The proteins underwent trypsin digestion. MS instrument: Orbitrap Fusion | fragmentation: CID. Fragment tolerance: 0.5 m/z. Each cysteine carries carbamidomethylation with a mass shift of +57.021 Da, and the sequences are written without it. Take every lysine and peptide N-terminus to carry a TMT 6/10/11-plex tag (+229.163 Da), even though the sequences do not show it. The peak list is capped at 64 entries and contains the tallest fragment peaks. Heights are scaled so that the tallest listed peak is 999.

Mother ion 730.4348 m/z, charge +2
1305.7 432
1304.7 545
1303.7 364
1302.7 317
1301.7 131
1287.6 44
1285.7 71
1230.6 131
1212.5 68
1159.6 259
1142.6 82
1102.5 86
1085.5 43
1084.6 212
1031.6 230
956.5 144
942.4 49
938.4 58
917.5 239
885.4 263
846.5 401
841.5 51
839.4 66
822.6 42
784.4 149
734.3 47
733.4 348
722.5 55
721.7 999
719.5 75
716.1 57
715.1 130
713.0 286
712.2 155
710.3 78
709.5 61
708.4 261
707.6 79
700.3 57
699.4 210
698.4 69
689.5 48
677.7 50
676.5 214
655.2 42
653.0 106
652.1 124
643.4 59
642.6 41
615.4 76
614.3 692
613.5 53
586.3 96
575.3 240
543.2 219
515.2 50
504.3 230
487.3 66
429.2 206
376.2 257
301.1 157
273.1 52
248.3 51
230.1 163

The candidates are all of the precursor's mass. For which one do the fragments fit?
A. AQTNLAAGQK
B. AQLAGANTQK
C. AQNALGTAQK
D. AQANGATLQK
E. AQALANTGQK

C; AQNALGTAQK. In terms of matched b and y ions, the counts are 8 for A, 10 for B, 17 for C, 10 for D and 9 for E.

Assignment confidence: 0.99
Peak assignments:
a1 273.1
b1 301.1
y1 376.2
b2 429.2
y2-NH3 487.3
y2 504.3
a3 515.2
b3 543.2
y3 575.3
a4 586.3
b4 614.3
b4 isotope 615.4
y4 676.5
y4 isotope 677.7
b5-NH3 710.3
precursor-H2O²⁺ 721.7
y5 733.4
y5 isotope 734.3
b6 784.4
y6 846.5
b7 885.4
y7 917.5
b8-H2O 938.4
b8 956.5
y8 1031.6
b9 1084.6
b9 isotope 1085.5
y9-NH3 1142.6
y9 1159.6